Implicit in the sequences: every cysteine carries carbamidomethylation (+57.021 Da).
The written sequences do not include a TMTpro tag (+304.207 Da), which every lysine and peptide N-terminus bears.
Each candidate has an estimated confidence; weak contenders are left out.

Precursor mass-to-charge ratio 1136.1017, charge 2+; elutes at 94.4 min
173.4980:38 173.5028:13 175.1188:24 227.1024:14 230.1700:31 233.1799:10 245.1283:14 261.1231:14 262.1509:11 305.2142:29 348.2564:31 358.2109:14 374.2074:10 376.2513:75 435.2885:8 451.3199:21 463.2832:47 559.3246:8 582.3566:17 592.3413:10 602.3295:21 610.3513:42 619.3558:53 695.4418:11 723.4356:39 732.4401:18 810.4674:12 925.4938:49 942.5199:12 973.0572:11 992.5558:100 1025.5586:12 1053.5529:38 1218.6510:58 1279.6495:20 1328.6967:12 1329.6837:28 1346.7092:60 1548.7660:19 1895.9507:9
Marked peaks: 992.5558 -> y8; 376.2513 -> b1; 1346.7092 -> y11; 1218.6510 -> y10; 619.3558 -> y5; 925.4938 -> b6; 463.2832 -> b2; 610.3513 -> b3; 723.4356 -> b4; 1053.5529 -> b7; 348.2564 -> a1; 305.2142 -> whole tag; 1329.6837 -> y11-NH3; 175.1188 -> y1; 602.3295 -> y5-NH3; 1279.6495 -> b9; 1548.7660 -> y13; 732.4401 -> y6; 582.3566 -> a3; 245.1283 -> internal PF; 261.1231 -> internal PY; 227.1024 -> internal PE; 358.2109 -> y3-NH3; 1328.6967 -> y11-H2O; 810.4674 -> b5; 1025.5586 -> a7; 695.4418 -> a4; 262.1509 -> y2; 374.2074 -> internal PYL; 592.3413 -> b3-H2O; 1895.9507 -> y16; 435.2885 -> a2
Leading candidate: ASFLSDQPEPYLPFLSR - very strong
PTMs: only the fixed ones
Monoisotopic mass: 2270.1908 Da
Backbone bonds with an ion: 12 of 16
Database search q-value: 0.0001
Observed mass: 2270.189 Da
Stretches of unproven order: P8-E9, P10-Y11, P13-L15

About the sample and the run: Organism of origin: Rattus norvegicus. Sample conditions: material: whole brain. The peptides result from digestion with trypsin. The instrument was Orbitrap Fusion, and the fragmentation method was HCD.